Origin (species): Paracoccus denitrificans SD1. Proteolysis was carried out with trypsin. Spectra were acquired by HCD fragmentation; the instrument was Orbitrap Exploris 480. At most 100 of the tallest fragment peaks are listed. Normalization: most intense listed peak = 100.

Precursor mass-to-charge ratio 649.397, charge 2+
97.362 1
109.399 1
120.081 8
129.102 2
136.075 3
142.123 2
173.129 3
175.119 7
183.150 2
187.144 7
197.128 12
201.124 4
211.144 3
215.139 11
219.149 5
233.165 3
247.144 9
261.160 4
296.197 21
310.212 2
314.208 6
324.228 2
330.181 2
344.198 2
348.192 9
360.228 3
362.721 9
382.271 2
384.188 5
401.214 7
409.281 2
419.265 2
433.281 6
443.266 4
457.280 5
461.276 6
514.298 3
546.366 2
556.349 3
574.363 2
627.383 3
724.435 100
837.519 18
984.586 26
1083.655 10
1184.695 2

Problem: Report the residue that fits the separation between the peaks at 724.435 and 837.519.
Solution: Gap: 113.084 | Match: leucine or isoleucine (L/I) | Residue mass: 113.084

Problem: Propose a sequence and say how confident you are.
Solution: LTVFLPLLPER (near certain, 99%)

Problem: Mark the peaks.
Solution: 175.119 = y1 | 401.214 = y3 | 514.298 = y4 | 627.383 = y5 | 724.435 = y6 | 362.721 = y6++ | 837.519 = y7 | 419.265 = y7++ | 984.586 = y8 | 1083.655 = y9 | 1184.695 = y10 | 215.139 = b2 | 314.208 = b3 | 461.276 = b4 | 574.363 = b5 | 384.188 = y3-NH3 | 197.128 = b2-H2O | 296.197 = b3-H2O | 443.266 = b4-H2O | 556.349 = b5-H2O | 187.144 = a2 | 433.281 = a4 | 546.366 = a5 | 173.129 = TV-CO internal | 183.150 = LP-CO internal | 201.124 = TV internal | 211.144 = LP internal | 219.149 = VF-CO internal | 233.165 = FL-CO internal | 247.144 = VF internal | 261.160 = FL internal | 324.228 = LPL internal | 330.181 = TVF-H2O internal | 348.192 = TVF internal | 360.228 = VFL internal | 457.280 = VFLP internal | 120.081 = immonium F